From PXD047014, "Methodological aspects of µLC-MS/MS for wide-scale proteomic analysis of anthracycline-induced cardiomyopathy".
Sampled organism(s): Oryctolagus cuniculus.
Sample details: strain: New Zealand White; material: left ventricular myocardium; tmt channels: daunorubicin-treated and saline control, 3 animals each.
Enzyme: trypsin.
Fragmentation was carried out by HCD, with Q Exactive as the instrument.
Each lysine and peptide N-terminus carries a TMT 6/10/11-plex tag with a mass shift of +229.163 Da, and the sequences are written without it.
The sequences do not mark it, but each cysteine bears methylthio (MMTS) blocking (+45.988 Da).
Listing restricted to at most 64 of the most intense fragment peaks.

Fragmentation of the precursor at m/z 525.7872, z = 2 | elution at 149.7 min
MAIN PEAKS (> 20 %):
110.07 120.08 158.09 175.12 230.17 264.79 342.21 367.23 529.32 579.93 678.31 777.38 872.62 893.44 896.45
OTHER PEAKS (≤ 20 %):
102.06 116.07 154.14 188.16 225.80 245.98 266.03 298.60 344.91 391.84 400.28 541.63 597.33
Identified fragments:
102.06 → immonium E
158.09 → y1-NH3
175.12 → y1
230.17 → whole tag
400.28 → b2
529.32 → b3
678.31 → b4
777.38 → b5
First choice: GLECVVR
Certainty: 95%
Competing matches: none close
Formula: C41[13C]4H80N11[15N]O12S2
Precursor error: +3.2 ppm
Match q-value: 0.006